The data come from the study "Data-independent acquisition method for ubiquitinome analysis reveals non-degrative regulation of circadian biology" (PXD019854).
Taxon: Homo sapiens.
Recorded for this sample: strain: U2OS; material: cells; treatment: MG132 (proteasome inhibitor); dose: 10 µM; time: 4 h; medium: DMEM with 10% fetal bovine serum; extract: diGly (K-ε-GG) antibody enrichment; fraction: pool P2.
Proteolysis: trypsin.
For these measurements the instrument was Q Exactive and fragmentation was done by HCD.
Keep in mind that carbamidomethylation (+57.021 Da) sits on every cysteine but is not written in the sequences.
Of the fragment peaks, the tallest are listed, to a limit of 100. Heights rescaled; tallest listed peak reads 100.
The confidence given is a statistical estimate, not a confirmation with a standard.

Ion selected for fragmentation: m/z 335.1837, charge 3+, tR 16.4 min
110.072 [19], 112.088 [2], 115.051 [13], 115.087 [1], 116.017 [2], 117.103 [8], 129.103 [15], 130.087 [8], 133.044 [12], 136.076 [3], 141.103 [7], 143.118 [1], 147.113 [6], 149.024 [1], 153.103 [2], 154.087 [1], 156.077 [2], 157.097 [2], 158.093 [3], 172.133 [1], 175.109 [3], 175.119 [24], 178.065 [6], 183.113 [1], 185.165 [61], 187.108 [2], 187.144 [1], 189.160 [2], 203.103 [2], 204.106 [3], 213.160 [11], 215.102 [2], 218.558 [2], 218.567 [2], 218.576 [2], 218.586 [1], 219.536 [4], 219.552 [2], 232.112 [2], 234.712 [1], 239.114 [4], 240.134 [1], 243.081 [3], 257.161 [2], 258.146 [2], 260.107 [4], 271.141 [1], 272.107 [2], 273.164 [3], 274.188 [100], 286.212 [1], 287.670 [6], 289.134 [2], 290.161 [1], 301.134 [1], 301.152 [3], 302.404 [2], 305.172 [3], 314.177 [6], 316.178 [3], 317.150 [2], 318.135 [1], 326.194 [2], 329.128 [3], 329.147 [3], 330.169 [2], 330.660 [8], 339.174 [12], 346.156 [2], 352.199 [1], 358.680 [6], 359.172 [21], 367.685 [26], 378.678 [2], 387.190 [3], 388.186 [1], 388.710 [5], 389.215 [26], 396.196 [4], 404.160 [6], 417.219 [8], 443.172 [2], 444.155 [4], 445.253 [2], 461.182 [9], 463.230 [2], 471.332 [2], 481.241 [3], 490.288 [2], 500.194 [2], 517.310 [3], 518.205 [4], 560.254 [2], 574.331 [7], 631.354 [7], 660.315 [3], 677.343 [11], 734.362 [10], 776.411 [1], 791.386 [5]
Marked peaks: 175.119 = y1 +R; 274.188 = y2 +V; 389.215 = y3 +D; 631.354 = y4 +K(+114.04); 316.178 = y4(2+); 791.386 = y5 +C; 396.196 = y5(2+); 213.160 = b2 +LV; 158.093 = y1-NH3; 257.161 = y2-NH3; 387.190 = y5-H2O(2+); 185.165 = a2; 518.205 = internal-CK(+114.04)D; 112.088 = imm. R-NH3; 133.044 = imm. C(cam)
Candidates, best first:
1. LVCK(+114.04)DVR, probability 98%
Chemical formula: C41H74N14O13S
Precursor error: +1.2 ppm
Explained intensity: 43%
Source protein: Uncharacterized protein ZSWIM9 (ZSWIM9, Q86XI8)
Protein positions: 78-84
Observed mass: 1002.529 Da